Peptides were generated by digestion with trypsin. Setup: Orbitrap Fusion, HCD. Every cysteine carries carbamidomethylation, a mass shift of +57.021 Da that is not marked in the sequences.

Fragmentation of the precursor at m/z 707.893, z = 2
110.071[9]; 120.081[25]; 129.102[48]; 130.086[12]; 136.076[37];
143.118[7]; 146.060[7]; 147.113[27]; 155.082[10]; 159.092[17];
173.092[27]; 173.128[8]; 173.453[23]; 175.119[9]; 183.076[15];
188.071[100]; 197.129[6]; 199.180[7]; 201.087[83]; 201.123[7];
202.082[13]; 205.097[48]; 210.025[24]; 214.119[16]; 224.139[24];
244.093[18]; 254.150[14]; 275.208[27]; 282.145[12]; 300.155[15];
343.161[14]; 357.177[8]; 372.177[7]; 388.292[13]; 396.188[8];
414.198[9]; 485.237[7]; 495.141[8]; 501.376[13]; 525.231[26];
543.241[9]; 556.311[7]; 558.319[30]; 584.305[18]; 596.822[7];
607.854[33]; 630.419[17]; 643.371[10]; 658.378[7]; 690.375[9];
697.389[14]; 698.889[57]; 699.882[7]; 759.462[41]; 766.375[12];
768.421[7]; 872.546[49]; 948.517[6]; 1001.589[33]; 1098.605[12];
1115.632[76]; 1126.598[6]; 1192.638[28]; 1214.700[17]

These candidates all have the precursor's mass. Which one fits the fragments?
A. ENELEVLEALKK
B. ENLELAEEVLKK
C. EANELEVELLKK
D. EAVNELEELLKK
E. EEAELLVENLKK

(D)

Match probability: 99%
Peak identities: y1-H2O (129.102), y1-NH3 (130.086), y1 (147.113), a2 (173.092), b2-H2O (183.076), b2 (201.087), internal VN (214.119), internal NE (244.093), y2 (275.208), b3-H2O (282.145), b3 (300.155), internal VNE (343.161), internal NEL (357.177), internal ELE (372.177), y3 (388.292), b4-H2O (396.188), b4 (414.198), y4 (501.376), b5-H2O (525.231), b5 (543.241), y9++ (558.319), y10++ (607.854), y5 (630.419), y11++ (643.371), p-H2O++ (698.889), y6 (759.462), y7 (872.546), y8 (1001.589), y9-NH3 (1098.605), y9 (1115.632), y10 (1214.700)